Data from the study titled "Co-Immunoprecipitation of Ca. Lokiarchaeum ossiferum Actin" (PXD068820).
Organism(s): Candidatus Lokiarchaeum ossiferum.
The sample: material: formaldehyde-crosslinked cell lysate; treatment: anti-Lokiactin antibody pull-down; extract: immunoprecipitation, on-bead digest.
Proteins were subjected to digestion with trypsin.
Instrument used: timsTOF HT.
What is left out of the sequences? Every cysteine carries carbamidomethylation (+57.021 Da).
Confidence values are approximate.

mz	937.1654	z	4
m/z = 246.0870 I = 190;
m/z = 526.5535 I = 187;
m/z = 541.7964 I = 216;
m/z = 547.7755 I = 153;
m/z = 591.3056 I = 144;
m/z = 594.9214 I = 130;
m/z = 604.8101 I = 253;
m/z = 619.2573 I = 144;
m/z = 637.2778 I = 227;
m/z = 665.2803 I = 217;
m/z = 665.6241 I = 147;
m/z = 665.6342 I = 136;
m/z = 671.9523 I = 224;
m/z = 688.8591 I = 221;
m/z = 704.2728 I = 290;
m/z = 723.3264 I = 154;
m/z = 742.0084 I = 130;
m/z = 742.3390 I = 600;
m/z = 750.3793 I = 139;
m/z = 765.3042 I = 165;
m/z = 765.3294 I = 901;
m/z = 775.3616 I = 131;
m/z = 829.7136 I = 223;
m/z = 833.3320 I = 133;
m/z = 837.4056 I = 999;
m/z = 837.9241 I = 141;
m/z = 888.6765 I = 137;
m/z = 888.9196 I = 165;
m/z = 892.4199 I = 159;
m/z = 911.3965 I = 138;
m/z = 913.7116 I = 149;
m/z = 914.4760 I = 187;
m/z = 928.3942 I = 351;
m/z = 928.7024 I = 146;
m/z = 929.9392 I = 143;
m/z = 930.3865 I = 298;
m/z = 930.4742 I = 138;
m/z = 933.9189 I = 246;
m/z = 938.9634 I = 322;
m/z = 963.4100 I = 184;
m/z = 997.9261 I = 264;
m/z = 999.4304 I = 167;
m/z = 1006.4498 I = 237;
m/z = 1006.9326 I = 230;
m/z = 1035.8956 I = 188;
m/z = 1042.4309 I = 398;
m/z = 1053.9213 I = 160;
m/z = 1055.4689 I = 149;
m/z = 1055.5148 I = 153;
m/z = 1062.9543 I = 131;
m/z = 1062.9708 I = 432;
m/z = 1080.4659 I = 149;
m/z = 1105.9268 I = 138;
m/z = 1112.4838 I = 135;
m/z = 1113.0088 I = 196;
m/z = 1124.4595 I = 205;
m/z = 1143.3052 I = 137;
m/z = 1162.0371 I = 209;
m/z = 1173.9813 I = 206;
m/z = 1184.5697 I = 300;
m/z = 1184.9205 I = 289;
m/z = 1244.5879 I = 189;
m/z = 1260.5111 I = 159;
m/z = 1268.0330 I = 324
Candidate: MYFLTAHHCGM(+15.99)GTASTAASIVVYW(+31.99)NYQNSTCR
Match probability: 20%
Other possibilities: M(+15.99)YFLTAHHCGMGTASTAASIVVYW(+31.99)NYQNSTCR, 15%
Assigned peaks, assuming the first: y6 at 765.3294, b20 2+ at 1062.9708, y8 at 1042.4309, y7 at 928.3942, y5 at 637.2778, b22 2+ at 1162.0371, y9 at 1260.5111, y5-H2O at 619.2573, b21 2+ at 1112.4838, b16 3+ at 594.9214, b21 3+ at 742.0084